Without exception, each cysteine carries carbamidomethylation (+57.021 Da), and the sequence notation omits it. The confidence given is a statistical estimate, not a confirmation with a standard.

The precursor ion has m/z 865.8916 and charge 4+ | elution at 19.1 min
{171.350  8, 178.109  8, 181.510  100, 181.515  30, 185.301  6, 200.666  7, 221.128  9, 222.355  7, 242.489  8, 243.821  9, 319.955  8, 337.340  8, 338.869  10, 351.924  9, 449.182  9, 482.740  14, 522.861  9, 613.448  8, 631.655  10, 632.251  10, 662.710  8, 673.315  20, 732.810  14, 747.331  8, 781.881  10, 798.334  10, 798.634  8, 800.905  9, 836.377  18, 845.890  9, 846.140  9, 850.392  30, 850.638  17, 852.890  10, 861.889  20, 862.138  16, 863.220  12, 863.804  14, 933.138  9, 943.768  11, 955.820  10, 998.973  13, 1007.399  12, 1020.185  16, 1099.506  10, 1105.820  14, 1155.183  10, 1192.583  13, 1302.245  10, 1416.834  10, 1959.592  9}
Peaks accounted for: a2 = 221.128, y8²⁺ = 482.740, b5 = 632.251, y6 = 673.315, b12²⁺ = 732.810, b13²⁺ = 798.334, y7 = 836.377, y24³⁺ = 943.768, y17²⁺ = 998.973, b8 = 1007.399, y10 = 1192.583
Proposed peptide: FTDMHVEM(+15.99)KEEAMDICITAVEKYPNDAEK (prob. 85%) or FTDM(+15.99)HVEMKEEAMDICITAVEKYPNDAEK (prob. 5%)
Modified residues: oxidation on M8
Elemental formula: C147H230N36O52S4
Theoretical neutral mass: 3459.5343 Da
Error: +0.9 ppm
Protein: Dynein light chain (LC10, A8J5C4)
Position in protein: 23-51
Protein's organism: Chlamydomonas reinhardtii

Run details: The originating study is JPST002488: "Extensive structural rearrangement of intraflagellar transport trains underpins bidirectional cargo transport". Material from Chlamydomonas reinhardtii was analysed. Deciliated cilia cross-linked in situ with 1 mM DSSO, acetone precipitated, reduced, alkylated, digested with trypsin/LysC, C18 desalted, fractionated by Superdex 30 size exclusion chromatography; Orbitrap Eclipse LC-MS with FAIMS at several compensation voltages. Sample details: strain: CC-4422 (dhc1b-3, mt+); genotype: dhc1b-3 temperature-sensitive dynein-2 heavy chain mutant; material: cilia; treatment: 34 °C for 10 hours, in situ DSSO cross-linking; medium: Tris-acetate-phosphate (TAP); extract: DSSO cross-linked peptides, size exclusion chromatography fraction; fraction: SEC A4. Digestion protease: trypsin. The instrument used was Orbitrap Eclipse.